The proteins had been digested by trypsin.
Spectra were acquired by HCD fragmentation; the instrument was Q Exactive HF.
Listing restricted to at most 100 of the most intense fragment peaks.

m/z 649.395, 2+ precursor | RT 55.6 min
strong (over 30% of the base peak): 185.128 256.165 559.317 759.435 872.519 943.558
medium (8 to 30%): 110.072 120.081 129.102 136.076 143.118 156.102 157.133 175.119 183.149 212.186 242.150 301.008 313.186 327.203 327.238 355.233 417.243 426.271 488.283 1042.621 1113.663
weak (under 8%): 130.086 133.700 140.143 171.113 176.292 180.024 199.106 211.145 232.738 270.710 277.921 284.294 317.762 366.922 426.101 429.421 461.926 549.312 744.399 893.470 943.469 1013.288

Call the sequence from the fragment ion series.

From precursor m/z 649.395 and charge 2+, the neutral mass comes to 1296.775 Da.

Starting from water plus a proton (19.018), the y series reads from the C-terminus:
y1 175.119: +156.101 = R
y3 417.243: +242.124 = a gap, perhaps E + L/I, or K + N
y4 488.283: +71.040 = A
y5 559.317: +71.034 = A
y ion 759.435: +200.118 = a gap, perhaps L/I + S, or T + V
y ion 872.519: +113.084 = L/I
y ion 943.558: +71.039 = A
y ion 1042.621: +99.063 = V
y ion 1113.663: +71.042 = A
Whole peptide (MH+) minus the last y ion: 184.12 = a gap, perhaps A + L/I

Start at 1.007 (a proton) and follow the b series from the N-terminus:
b2 185.128: +184.121 = a gap, perhaps A + L/I
b3 256.165: +71.037 = A
b4 355.233: +99.068 = V
b5 426.271: +71.038 = A

These singly charged ions give only part of the sequence: <184.121>AVAL<200.118>AA<242.124>R. I and L are not distinguished.

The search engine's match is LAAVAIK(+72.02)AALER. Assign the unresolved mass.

Gap 184.121 -> LA (184.121)
Gap 200.118 -> K(+72.02) (200.116)
Gap 242.124 -> LE (242.127)
The peptide's calculated mass is 1296.777 Da.

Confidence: highly likely
Interpreted peaks:
* 175.119 = y1
* 417.243 = y3
* 488.283 = y4
* 559.317 = y5
* 759.435 = y6
* 872.519 = y7
* 943.558 = y8
* 1042.621 = y9
* 1113.663 = y10
* 185.128 = b2
* 256.165 = b3
* 355.233 = b4
* 426.271 = b5
* 157.133 = a2
* 327.238 = a4
* 143.118 = int(AV-CO)
* 171.113 = int(AV)
* 242.150 = int(AAV)
* 313.186 = int(AAVA)